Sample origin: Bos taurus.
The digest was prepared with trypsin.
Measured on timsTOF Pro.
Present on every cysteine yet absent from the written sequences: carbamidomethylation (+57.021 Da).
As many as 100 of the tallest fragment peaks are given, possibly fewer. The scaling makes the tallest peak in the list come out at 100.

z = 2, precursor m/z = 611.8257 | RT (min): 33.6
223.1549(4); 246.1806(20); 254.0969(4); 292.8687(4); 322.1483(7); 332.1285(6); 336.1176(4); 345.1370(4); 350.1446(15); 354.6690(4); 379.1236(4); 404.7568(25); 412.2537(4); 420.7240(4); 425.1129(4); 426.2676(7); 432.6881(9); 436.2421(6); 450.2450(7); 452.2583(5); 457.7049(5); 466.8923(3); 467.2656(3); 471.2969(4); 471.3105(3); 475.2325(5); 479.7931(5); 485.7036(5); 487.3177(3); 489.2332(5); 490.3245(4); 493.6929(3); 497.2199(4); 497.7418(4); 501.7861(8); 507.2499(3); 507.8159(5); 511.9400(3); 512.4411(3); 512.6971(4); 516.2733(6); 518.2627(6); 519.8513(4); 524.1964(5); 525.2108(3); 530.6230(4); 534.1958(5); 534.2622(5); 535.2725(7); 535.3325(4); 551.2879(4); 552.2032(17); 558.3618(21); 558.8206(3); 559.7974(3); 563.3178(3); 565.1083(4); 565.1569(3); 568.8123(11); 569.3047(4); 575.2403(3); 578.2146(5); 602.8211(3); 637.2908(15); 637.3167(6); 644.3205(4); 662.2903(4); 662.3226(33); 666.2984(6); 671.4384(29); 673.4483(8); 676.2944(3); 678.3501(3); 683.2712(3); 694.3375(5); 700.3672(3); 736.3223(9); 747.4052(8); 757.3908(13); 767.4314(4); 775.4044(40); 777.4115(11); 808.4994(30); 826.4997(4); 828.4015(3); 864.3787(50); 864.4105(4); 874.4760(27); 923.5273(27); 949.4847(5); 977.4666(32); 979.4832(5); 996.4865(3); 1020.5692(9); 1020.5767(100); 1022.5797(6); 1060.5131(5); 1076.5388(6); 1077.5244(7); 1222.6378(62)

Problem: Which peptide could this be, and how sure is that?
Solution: SDPDHLAQLVK - 0.99

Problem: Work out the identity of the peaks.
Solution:
246.18 y2
350.14 internal PDH
404.76 y7++
412.25 internal AQLV
426.27 internal LAQL
432.69 b8++
450.25 internal HLAQ
487.32 y4
489.23 b9++
501.79 y9-H2O++
534.20 b5-H2O
534.26 internal PDHLA
552.20 b5
558.36 y5
559.80 y10-NH3++
602.82 prec-H2O++
662.32 internal PDHLAQ
671.44 y6
736.32 b7
808.50 y7
864.38 b8
923.53 y8
977.47 b9
1020.58 y9
1076.54 b10
1222.64 prec

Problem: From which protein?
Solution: Unconventional myosin-VI (MYO6, E1BPK6), residues 772 to 782.

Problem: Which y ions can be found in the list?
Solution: y2, y4, y5, y6, y7, y8 and y9.

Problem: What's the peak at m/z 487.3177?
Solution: The signal at m/z 487.3177 corresponds to y4, namely the last 4 residues (QLVK), charge 1+.

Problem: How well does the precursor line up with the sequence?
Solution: The calculated m/z comes out at 611.8250, for an error of +1.2 ppm.